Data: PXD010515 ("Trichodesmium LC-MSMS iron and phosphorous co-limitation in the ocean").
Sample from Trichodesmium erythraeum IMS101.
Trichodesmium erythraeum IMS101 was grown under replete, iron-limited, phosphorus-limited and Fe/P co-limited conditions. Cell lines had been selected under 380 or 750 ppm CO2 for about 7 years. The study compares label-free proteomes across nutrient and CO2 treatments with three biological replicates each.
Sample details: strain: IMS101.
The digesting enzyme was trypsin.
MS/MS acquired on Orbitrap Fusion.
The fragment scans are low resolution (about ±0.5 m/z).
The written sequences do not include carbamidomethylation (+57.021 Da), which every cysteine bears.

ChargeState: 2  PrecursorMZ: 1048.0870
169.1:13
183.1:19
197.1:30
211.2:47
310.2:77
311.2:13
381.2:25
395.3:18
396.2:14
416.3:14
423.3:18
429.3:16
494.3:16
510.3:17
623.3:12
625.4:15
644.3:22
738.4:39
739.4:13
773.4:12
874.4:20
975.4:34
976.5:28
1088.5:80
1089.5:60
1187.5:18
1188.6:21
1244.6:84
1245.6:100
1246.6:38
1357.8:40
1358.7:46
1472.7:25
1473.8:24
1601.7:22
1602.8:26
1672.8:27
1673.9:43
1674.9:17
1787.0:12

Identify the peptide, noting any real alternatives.
LPVIAEDLGVITTEVEQLR, almost certain, 99%

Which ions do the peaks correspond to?
m/z 183.1: a2
m/z 211.2: b2
m/z 310.2: b3
m/z 395.3: a4
m/z 416.3: y3
m/z 423.3: b4
m/z 494.3: b5
m/z 623.3: b6
m/z 644.3: y5
m/z 738.4: b7
m/z 739.4: b7 iso1
m/z 773.4: y6
m/z 874.4: y7
m/z 975.4: y8
m/z 1088.5: y9
m/z 1089.5: y9 iso1
m/z 1187.5: y10
m/z 1244.6: y11
m/z 1357.8: y12
m/z 1472.7: y13
m/z 1473.8: y13 iso1
m/z 1601.7: y14
m/z 1602.8: y14 iso1
m/z 1672.8: y15

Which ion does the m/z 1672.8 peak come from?
Assignment for m/z 1672.8: y15, i.e. the last 15 residues (AEDLGVITTEVEQLR), charge 1+.

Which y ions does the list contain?
y3, y5, y6, y7, y8, y9, y10, y11, y12, y13, y14 and y15.

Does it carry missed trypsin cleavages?
Missed cleavages: none.